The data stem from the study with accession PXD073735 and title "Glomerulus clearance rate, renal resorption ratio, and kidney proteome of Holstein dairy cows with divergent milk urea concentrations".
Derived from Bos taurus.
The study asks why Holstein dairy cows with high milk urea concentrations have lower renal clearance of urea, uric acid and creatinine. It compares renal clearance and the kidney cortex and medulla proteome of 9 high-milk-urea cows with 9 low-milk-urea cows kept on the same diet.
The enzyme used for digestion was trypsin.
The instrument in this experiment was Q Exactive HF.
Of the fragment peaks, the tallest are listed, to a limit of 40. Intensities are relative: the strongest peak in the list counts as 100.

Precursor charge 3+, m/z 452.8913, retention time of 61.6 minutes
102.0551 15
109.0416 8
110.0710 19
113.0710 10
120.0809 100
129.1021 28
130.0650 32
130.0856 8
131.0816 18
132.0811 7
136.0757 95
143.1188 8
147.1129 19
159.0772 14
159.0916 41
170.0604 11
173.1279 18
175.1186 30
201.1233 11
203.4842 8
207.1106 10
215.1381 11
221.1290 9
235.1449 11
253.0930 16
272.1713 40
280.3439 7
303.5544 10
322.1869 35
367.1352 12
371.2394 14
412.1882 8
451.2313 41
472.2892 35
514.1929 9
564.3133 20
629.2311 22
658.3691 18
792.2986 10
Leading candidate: GTFTYEWTVPR
Estimated confidence: 99%
Elemental formula: C64H89N15O18
Precursor error: +0.8 ppm
Share of listed intensity explained: 55%
Cleavages seen: 6 of 10
Source protein: ferroxidase (CP, A0A3Q1NJB1)
Species: Bos taurus
Measured neutral mass: 1355.652 Da
Order taken from the database: G1-T2, F3-E6
Peak labels:
102.0551 → imm. E
120.0809 → imm. F
131.0816 → a2
136.0757 → imm. Y
159.0772 → b2
159.0916 → imm. W
173.1279 → TV-28 internal
175.1186 → y1
201.1233 → TV internal
272.1713 → y2
371.2394 → y3
412.1882 → FTY internal
472.2892 → y4
658.3691 → y5
Likely also present: DHNFDYLEFR/3 at m/z 452.54, with b2 253.0930, y2 322.1869, b3 367.1352, y3 451.2313, y4 564.3133, b5 629.2311, b6 792.2986